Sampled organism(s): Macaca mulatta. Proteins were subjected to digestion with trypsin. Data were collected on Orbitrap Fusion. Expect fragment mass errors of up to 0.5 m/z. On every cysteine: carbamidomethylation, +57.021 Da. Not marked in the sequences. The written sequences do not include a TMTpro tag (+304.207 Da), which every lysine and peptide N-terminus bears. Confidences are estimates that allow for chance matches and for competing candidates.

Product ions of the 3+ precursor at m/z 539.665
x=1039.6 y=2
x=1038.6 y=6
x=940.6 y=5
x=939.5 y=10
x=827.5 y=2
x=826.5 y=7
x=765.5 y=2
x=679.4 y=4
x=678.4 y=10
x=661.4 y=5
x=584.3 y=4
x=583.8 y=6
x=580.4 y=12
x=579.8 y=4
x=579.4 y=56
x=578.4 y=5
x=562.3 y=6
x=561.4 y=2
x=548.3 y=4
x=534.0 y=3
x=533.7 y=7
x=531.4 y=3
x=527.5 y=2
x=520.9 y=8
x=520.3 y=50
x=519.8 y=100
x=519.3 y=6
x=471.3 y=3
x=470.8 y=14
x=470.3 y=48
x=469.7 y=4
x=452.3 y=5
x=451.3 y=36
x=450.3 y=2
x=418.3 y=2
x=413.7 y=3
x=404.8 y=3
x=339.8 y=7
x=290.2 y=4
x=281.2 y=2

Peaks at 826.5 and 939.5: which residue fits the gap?
gap=113.0; residue=leucine or isoleucine (L/I); residue mass=113.1

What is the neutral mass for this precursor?
(m/z − 1.00728) × 3 = 1615.973 Da.

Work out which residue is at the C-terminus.
Residue: lysine (K).

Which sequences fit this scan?
STVSFLVQK
Confidence: very high
Alternatives: none found

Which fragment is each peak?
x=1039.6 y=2 [b7 13C]
x=1038.6 y=6 [b7]
x=940.6 y=5 [b6 13C]
x=939.5 y=10 [b6]
x=827.5 y=2 [b5 13C]
x=826.5 y=7 [b5]
x=765.5 y=2 [n/a]
x=679.4 y=4 [n/a]
x=678.4 y=10 [y3]
x=661.4 y=5 [n/a]
x=584.3 y=4 [n/a]
x=583.8 y=6 [b8++]
x=580.4 y=12 [n/a]
x=579.8 y=4 [n/a]
x=579.4 y=56 [y2]
x=578.4 y=5 [n/a]
x=562.3 y=6 [y2-NH3]
x=561.4 y=2 [y2-H2O]
x=548.3 y=4 [n/a]
x=534.0 y=3 [n/a]
x=533.7 y=7 [n/a]
x=531.4 y=3 [n/a]
x=527.5 y=2 [n/a]
x=520.9 y=8 [n/a]
x=520.3 y=50 [n/a]
x=519.8 y=100 [b7++]
x=519.3 y=6 [n/a]
x=471.3 y=3 [n/a]
x=470.8 y=14 [b6++]
x=470.3 y=48 [n/a]
x=469.7 y=4 [n/a]
x=452.3 y=5 [y1 13C]
x=451.3 y=36 [y1]
x=450.3 y=2 [n/a]
x=418.3 y=2 [n/a]
x=413.7 y=3 [b5++]
x=404.8 y=3 [b5-H2O++]
x=339.8 y=7 [y3++]
x=290.2 y=4 [y2++]
x=281.2 y=2 [n/a]